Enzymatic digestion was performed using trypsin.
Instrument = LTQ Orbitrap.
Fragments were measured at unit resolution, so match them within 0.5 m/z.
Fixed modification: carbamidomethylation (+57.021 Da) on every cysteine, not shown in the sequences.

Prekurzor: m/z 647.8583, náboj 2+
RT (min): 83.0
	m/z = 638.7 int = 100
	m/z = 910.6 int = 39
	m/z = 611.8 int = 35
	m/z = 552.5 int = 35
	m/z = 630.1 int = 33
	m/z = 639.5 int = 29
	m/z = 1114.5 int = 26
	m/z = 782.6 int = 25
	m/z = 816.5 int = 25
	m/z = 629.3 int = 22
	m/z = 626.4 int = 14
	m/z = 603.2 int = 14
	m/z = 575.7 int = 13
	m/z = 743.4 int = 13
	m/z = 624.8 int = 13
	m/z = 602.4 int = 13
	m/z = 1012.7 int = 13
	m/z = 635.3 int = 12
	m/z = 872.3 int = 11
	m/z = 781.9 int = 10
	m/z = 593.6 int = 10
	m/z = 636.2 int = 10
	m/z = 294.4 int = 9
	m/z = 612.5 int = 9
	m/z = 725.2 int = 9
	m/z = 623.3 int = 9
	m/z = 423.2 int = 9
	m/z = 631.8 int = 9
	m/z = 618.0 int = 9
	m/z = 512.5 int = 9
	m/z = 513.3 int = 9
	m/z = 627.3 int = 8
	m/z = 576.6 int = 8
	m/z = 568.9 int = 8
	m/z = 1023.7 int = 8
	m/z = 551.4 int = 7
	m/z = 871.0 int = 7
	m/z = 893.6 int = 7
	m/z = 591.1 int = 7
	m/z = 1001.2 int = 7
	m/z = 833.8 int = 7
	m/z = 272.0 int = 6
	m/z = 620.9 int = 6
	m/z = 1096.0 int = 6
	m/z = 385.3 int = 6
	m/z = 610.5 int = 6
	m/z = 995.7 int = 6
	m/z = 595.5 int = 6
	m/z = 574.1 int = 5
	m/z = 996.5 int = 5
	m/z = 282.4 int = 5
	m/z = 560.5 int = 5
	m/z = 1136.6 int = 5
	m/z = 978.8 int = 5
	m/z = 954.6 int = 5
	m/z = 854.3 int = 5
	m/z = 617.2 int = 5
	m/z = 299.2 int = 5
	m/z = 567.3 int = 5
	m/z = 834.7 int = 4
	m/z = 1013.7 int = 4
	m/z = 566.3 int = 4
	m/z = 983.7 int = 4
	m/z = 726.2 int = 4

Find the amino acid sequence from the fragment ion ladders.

Precursor (2+) at m/z 647.8583: neutral mass 1293.702 Da.

With water plus a proton (19.018) as the starting point, the y ladder from the C-terminus reads:
y2 294.4: +275.4 = maybe C(+57.02) + D, or F + K/Q, or K/Q + M(+15.99); order not shown
y3 423.2: +128.8 = E
y4 552.5: +129.3 = E
y6 782.6: +230.1 = maybe D + D, or E + T, or M + V; order not shown
y7 910.6: +128.0 = K/Q
y8 1023.7: +113.1 = L/I
y9 1136.6: +112.9 = L/I
From: last y ion; to: whole peptide (MH+); difference: 158.1 = maybe A + S, or G + T; order not shown

b ions: N-terminus first, starting mass one proton (1.007):
b? 385.3: +384.3 = a gap, not read here
b? 743.4: +358.1 = a gap, not read here
b? 872.3: +128.9 = E
b? 1114.5: +242.2 = maybe E + L/I, or K/Q + N; order not shown
Final b -> MH+ less water: 162.2 = a gap, not read here

b 1114.5 plus y 294.4 differs from the neutral mass plus two protons by 113.2 = L/I

That gives [158.1]LL(K/Q)[230.1]EEL[162.2]; these steps do not settle the rest. Read L as L or I.

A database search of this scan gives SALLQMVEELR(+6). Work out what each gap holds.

158.1 = SA (calculated 158.069)
230.1 = MV (calculated 230.109)
162.2 = R(+6) (calculated 162.121)
Calculated mass 1293.706 Da; observed 1293.702 Da.

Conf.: 0.99
Fragment assignments: 638.7 [prec-H2O^2+] | 910.6 [y7] | 552.5 [y4] | 1114.5 [b10] | 782.6 [y6] | 626.4 [b6-H2O] | 743.4 [b7] | 872.3 [b8] | 294.4 [y2] | 423.2 [y3] | 512.5 [y8^2+] | 568.9 [y9^2+] | 1023.7 [y8] | 893.6 [y7-NH3] | 385.3 [b4] | 1136.6 [y9]